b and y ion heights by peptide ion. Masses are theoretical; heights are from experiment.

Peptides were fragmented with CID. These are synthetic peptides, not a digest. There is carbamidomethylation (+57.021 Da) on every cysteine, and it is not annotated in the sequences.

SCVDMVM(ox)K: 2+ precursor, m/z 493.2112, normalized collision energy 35
147.113 : 20 (y1)
248.070 : 380 (b2)
294.148 : 60 (y2)
347.138 : 110 (b3)
369.680 : 10 (y6++)
393.217 : 60 (y3)
449.695 : 130 (y7++)
462.165 : 70 (b4)
524.257 : 80 (y4)
593.206 : 30 (b5)
639.284 : 529 (y5)
692.274 : 30 (b6)
738.352 : 999 (y6)
839.310 : 60 (b7)

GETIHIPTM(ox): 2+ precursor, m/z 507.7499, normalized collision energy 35
166.053 : 290 (y1)
187.071 : 130 (b2)
267.101 : 170 (y2)
288.119 : 110 (b3)
364.154 : 939 (y3)
374.703 : 20 (b7++)
401.203 : 50 (b4)
414.718 : 410 (y7++)
425.227 : 40 (b8++)
477.238 : 330 (y4)
479.239 : 180 (y8++)
538.262 : 260 (b5)
614.297 : 260 (y5)
651.346 : 999 (b6)
727.381 : 170 (y6)
748.399 : 180 (b7)
828.428 : 440 (y7)
849.446 : 549 (b8)

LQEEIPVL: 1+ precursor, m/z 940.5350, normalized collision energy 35
328.223 : 70 (y3)
371.193 : 40 (b3)
441.307 : 30 (y4)
500.235 : 120 (b4)
613.319 : 999 (b5)
699.392 : 50 (y6)
710.372 : 30 (b6)
809.440 : 440 (b7)
827.451 : 80 (y7)

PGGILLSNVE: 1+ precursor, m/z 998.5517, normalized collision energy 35
325.187 : 50 (b4)
438.271 : 150 (b5)
551.355 : 240 (b6)
561.288 : 40 (y5)
638.387 : 110 (b7)
674.372 : 50 (y6)
752.430 : 200 (b8)
787.456 : 10 (y7)
851.499 : 999 (b9)

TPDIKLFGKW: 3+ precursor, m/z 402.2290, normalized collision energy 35
199.108 : 123 (b2)
205.097 : 55 (y1)
269.145 : 41 (y4++)
278.160 : 14 (b5++)
314.135 : 137 (b3)
325.687 : 123 (y5++)
333.192 : 14 (y2)
334.703 : 110 (b6++)
390.214 : 151 (y3)
427.219 : 27 (b4)
446.276 : 397 (y7++)
500.795 : 41 (b9++)
503.790 : 629 (y8++)
537.282 : 110 (y4)
552.316 : 999 (y9++)
555.314 : 68 (b5)
650.366 : 41 (y5)

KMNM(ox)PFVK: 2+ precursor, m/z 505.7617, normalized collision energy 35
147.113 : 80 (y1)
246.181 : 80 (y2)
383.175 : 40 (b6++)
432.709 : 40 (b7++)
441.714 : 120 (y7++)
490.302 : 360 (y4)
521.221 : 80 (b4)
637.338 : 80 (y5)
751.381 : 480 (y6)
765.342 : 160 (b6)
864.411 : 559 (b7)
882.421 : 999 (y7)

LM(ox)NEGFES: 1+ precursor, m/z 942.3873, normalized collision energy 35
375.170 : 62 (b3)
504.212 : 275 (b4)
561.234 : 87 (b5)
568.225 : 50 (y5)
682.268 : 487 (y6)
708.302 : 450 (b6)
829.303 : 37 (y7)
837.345 : 999 (b7)

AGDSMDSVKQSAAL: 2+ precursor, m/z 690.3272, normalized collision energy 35
203.139 : 40 (y2)
244.093 : 20 (b3)
274.176 : 20 (y3)
331.125 : 40 (b4)
358.719 : 30 (y7++)
361.208 : 30 (y4)
446.197 : 20 (b9++)
462.165 : 100 (b5)
489.267 : 70 (y5)
510.227 : 20 (b10++)
525.268 : 70 (y10++)
553.743 : 60 (b11++)
568.784 : 40 (y11++)
577.192 : 210 (b6)
589.261 : 420 (b12++)
617.362 : 619 (y6)
624.780 : 999 (b13++)
626.298 : 649 (y12++)
654.809 : 100 (y13++)
664.224 : 120 (b7)
716.430 : 80 (y7)
763.293 : 350 (b8)
803.462 : 140 (y8)
891.388 : 90 (b9)
918.489 : 260 (y9)
1019.446 : 90 (b10)
1049.530 : 90 (y10)
1106.478 : 100 (b11)
1136.562 : 20 (y11)
1177.515 : 360 (b12)
1248.552 : 50 (b13)

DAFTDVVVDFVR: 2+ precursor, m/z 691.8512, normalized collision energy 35
274.187 : 30 (y2)
334.140 : 70 (b3)
417.248 : 20 (y7++)
421.256 : 100 (y3)
435.187 : 60 (b4)
525.285 : 10 (y9++)
536.283 : 340 (y4)
550.214 : 60 (b5)
598.819 : 290 (y10++)
634.338 : 120 (y11++)
635.351 : 999 (y5)
649.283 : 310 (b6)
734.420 : 420 (y6)
748.351 : 250 (b7)
833.488 : 150 (y7)
847.420 : 250 (b8)
948.515 : 190 (y8)
962.447 : 60 (b9)
1049.563 : 190 (y9)
1109.515 : 50 (b10)
1196.631 : 20 (y10)
1208.583 : 100 (b11)

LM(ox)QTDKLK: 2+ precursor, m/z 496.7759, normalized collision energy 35
147.113 : 91 (y1)
260.197 : 182 (y2)
261.127 : 318 (b2)
366.716 : 136 (y6++)
388.292 : 772 (y3)
389.185 : 227 (b3)
423.723 : 136 (b7++)
440.234 : 726 (y7++)
490.233 : 454 (b4)
503.319 : 45 (y4)
604.366 : 363 (y5)
605.260 : 545 (b5)
732.425 : 999 (y6)
733.355 : 545 (b6)
846.439 : 590 (b7)
879.460 : 45 (y7)